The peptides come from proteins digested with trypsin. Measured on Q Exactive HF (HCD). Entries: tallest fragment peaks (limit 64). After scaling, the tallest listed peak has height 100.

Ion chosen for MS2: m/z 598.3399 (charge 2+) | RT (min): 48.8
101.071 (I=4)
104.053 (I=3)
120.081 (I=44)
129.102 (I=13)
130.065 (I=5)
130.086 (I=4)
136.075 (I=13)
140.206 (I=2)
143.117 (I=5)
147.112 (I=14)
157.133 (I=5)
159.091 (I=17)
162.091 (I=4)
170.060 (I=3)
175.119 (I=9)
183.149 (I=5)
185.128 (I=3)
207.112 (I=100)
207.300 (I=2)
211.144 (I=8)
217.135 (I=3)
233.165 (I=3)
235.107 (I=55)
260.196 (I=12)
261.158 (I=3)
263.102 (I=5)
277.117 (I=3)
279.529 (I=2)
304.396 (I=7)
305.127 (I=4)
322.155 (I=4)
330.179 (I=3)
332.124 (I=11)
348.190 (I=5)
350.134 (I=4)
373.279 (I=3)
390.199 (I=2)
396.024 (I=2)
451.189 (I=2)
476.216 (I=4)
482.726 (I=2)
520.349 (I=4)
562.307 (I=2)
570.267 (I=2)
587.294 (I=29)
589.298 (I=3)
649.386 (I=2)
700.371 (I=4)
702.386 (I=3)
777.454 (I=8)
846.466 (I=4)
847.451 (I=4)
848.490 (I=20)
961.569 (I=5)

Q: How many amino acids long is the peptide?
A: Peptide length = 10 residues.

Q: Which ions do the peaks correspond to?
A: 147.112 [y(1)], 260.196 [y(2)], 373.279 [y(3)], 520.349 [y(4)], 649.386 [y(5)], 777.454 [y(6)], 848.490 [y(7)], 961.569 [y(8)], 235.107 [b(2)], 348.190 [b(3)], 129.102 [y(1)-H2O], 130.086 [y(1)-NH3], 330.179 [b(3)-H2O], 207.112 [a(2)], 157.133 [int(LA-CO)], 185.128 [int(LA)], 233.165 [int(FL-CO)], 261.158 [int(FL)], 277.117 [int(EF)], 390.199 [int(EFL)], 476.216 [int(AQEF)], 101.071 [Q immonium], 120.081 [F immonium]

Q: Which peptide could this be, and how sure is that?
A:
1) SFLAQEFLLK, probability 99%